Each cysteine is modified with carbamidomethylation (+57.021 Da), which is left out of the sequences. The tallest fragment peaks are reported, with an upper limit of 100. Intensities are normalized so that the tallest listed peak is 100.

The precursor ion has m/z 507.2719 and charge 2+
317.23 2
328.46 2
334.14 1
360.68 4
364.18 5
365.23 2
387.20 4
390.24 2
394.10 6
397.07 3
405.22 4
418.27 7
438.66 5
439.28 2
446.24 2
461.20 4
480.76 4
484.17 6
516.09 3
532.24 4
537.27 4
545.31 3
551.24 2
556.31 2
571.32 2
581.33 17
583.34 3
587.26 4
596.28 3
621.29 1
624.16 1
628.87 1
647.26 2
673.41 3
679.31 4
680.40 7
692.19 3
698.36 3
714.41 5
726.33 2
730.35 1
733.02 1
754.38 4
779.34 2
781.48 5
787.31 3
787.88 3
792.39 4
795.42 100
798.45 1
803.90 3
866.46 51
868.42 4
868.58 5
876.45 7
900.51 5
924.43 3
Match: FADVYTLGK (secure)
Chemical formula: C48H72N10O14 | Calculated mass: 1012.5229 Da | Mass error: +6.2 ppm | Backbone bonds with an ion: 5 of 8 | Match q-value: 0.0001 | Neutral mass: 1012.529 Da | Order not shown by the fragments: T6-K9
Explained peaks:
y7	795.42
y8	866.46
y5	581.33
y6	680.40
y4	418.27
b7-H2O	792.39
b6-H2O	679.31
b5	596.28
b3	334.14

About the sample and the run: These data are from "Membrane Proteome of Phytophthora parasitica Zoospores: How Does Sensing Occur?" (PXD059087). The analysed material came from Phytophthora nicotianae. Sample details: material: zoospore flagella membrane fraction; time: zoospore stage; medium: V8 liquid medium, then 2% water agar for 7 days, zoospores released in water; extract: membrane-enriched (Mem-PER), SDS-PAGE gel band in-gel tryptic digest. Peptides were generated by digestion with trypsin. Source instrument: timsTOF Pro.